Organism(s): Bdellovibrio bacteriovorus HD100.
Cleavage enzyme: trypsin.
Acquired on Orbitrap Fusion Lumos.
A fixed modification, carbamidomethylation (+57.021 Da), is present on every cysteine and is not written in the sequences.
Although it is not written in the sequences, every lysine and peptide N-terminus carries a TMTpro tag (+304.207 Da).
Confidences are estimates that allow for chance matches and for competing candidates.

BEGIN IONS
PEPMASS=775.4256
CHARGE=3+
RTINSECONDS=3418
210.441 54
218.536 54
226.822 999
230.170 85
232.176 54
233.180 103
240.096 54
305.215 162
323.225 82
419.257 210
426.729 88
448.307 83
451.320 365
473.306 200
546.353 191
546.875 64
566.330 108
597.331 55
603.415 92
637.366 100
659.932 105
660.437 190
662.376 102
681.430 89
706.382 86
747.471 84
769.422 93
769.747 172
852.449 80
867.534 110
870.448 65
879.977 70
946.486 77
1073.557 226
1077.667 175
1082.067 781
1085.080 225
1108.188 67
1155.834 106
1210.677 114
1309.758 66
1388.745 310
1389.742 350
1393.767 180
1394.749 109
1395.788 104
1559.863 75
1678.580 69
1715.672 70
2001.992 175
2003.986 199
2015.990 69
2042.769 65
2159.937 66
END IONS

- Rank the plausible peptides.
  NFAQSYVQQSPYRK
Assignment confidence: high

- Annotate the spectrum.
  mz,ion
305.215,whole tag
419.257,b1
451.320,y1
566.330,b2
597.331,y7-NH3 2+
637.366,b3
769.422,parent-H2O 3+
769.747,parent-NH3 3+
852.449,b5
867.534,y4
879.977,y12 2+
1210.677,y7
1309.758,y8
1559.863,y10

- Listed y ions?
  y1, y4, y7, y8, y10 and y12.

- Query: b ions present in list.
  b1, b2, b3 and b5.

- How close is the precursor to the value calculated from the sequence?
  Theory gives m/z 775.4263; the error is then -0.9 ppm.